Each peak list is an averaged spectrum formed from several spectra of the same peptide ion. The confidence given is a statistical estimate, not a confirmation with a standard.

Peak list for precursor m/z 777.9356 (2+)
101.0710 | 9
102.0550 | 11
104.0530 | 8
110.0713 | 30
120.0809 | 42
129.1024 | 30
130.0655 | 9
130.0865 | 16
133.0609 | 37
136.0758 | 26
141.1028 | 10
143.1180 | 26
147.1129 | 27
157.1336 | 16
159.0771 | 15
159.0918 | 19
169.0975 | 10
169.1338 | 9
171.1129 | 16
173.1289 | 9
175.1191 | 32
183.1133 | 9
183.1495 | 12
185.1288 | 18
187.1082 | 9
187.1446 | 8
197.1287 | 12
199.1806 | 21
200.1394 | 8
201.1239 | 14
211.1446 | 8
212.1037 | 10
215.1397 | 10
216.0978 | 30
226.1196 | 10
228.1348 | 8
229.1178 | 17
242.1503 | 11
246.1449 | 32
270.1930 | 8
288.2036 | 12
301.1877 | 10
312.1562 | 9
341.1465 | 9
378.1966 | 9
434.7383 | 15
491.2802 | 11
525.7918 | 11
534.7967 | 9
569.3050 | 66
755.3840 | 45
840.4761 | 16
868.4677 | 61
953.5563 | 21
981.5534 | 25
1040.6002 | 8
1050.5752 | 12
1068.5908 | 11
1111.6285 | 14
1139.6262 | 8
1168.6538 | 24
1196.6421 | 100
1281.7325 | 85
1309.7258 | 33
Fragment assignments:
133.0609 y1
246.1449 y2
270.1930 b2
569.3050 b5
755.3840 b6
868.4677 b7
434.7383 b7^2
981.5534 b8
491.2802 b8^2
1068.5908 b9
534.7967 b9^2
1139.6262 b10
1196.6421 b11
1309.7258 b12
228.1348 y2-H2O
229.1178 y2-NH3
1050.5752 b9-H2O
525.7918 b9-H2O^2
840.4761 a7
953.5563 a8
1040.6002 a9
1111.6285 a10
1168.6538 a11
1281.7325 a12
143.1180 int. GL-CO
159.0771 int. SA
171.1129 int. GL
173.1289 int. LS-CO
183.1133 int. LS-H2O
183.1495 int. LP-CO
201.1239 int. LS
211.1446 int. LP
216.0978 int. SAG
242.1503 int. AGL
159.0918 imm. W
Proposed sequence: RLPSDWLLSAGLIN
Estimated confidence: almost certain
Other possibilities: n/a
Modified residues: none; Formula: C71H115N19O20; Backbone bonds with an ion: 10 of 13; Stretches of unproven order: R1-L2, P3-D5

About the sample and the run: The sample originates from Escherichia coli. Acquired with HCD fragmentation.